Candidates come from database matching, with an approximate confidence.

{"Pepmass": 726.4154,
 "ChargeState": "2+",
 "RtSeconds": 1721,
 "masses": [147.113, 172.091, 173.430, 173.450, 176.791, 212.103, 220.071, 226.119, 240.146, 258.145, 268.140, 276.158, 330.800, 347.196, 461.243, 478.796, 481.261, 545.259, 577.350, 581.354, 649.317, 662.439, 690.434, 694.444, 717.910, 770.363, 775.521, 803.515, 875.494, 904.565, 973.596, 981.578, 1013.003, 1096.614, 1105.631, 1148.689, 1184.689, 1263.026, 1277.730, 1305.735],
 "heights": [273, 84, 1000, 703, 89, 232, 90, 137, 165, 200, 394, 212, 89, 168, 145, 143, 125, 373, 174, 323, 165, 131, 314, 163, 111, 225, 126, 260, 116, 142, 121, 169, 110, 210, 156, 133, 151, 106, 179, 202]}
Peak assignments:
147.11 y1
276.16 y2
347.20 y3
461.24 y4
649.32 y6
875.49 y8
1184.69 y11
268.14 b2
577.35 b5
690.43 b6
803.52 b7
904.57 b8
1105.63 b10
1305.74 b12
258.15 y2-H2O
973.60 b9-H2O
240.15 a2
662.44 a6
775.52 a7
1277.73 a12
717.91 precursor-NH3 2+
Proposed sequence: [Gln->pyro-Glu]-QRPIVIITSNAEK [99%]
PTMs: cyclisation to pyroglutamate on the N-terminus; Share of listed intensity explained: 46%; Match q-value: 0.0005; Organism: Clostridioides difficile

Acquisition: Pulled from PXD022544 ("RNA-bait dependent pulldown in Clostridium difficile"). Sample: Clostridioides difficile 630. Sample details: strain: 630; material: cell lysate; extract: RNA-bait pull-down eluate (streptavidin beads). The sample was digested using trypsin. Run on Orbitrap Fusion, fragmented with HCD.